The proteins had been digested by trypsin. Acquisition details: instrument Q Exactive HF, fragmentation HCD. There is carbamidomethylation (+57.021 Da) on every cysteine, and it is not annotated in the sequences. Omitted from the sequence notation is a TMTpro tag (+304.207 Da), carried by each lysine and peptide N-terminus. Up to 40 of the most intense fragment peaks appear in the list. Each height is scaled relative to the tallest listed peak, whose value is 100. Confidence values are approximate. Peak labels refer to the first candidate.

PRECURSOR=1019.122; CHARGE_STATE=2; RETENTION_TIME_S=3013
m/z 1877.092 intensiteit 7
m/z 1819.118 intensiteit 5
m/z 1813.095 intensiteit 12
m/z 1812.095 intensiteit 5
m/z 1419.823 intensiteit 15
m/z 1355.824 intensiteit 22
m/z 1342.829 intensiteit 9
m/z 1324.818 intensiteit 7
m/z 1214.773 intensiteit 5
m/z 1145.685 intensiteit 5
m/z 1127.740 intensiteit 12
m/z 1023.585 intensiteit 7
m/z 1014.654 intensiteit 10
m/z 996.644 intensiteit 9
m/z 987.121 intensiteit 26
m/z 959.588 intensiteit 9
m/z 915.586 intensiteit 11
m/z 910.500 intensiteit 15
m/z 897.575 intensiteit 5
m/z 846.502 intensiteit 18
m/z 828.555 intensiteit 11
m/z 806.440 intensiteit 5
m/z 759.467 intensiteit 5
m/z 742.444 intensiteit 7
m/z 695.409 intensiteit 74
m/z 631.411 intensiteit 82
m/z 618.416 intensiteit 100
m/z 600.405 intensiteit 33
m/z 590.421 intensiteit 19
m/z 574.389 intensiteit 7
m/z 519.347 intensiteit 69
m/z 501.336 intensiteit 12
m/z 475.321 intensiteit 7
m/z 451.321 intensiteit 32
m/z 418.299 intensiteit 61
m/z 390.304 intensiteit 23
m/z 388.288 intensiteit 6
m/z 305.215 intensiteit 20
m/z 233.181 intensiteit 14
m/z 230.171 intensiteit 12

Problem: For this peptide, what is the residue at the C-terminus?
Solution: Lysine (K).

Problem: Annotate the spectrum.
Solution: 451.321: y1, 695.409: y3, 910.500: y5, 1023.585: y6, 1419.823: y10, 418.299: b1, 519.347: b2, 618.416: b3, 828.555: b5, 915.586: b6, 1014.654: b7, 1127.740: b8, 1214.773: b9, 1342.829: b10, 631.411: y3-CH4SO, 759.467: y4-CH4SO, 806.440: y4-NH3, 846.502: y5-CH4SO, 959.588: y6-CH4SO, 1145.685: y8-CH4SO, 1355.824: y10-CH4SO, 501.336: b2-H2O, 600.405: b3-H2O, 897.575: b6-H2O, 996.644: b7-H2O, 1324.818: b10-H2O, 390.304: a1, 590.421: a3, 987.121: parent-CH4SO^2, 305.215: whole tag

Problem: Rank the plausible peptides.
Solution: ITVPLSVISQPM[+15.9949]K
Confidence: confident

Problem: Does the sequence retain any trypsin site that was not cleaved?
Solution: No missed sites.